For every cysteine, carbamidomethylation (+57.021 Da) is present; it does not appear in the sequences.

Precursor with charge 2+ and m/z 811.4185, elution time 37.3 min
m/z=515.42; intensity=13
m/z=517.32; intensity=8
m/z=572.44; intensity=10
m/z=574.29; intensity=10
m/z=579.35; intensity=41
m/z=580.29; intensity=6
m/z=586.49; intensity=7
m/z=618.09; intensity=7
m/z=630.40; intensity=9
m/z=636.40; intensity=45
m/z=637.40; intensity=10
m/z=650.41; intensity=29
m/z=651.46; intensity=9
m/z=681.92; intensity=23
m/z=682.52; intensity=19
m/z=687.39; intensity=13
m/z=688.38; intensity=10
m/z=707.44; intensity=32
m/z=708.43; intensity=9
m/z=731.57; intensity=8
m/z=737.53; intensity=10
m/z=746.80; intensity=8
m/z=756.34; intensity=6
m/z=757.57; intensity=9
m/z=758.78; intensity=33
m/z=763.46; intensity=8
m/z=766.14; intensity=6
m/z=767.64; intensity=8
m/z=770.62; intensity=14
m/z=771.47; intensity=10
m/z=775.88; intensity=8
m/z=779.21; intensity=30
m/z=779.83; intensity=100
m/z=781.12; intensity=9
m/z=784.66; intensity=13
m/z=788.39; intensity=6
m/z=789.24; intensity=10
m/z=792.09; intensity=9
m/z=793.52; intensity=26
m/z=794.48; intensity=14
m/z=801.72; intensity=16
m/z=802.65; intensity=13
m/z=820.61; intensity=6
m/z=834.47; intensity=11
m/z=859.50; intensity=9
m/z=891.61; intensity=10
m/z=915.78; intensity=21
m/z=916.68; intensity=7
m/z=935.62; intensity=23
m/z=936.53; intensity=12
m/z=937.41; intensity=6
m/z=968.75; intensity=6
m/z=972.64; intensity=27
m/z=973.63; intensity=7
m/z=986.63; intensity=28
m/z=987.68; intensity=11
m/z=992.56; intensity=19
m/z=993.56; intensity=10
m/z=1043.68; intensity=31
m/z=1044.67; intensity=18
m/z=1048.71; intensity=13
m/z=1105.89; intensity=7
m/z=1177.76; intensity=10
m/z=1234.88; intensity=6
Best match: no peptide assigned
Measured neutral mass: 1620.822 Da

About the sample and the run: The sample was obtained from Mus musculus. The protease here was trypsin. Mass spectrometer: LTQ Orbitrap Elite. Fragment masses are of low resolution, good to about 0.5 m/z.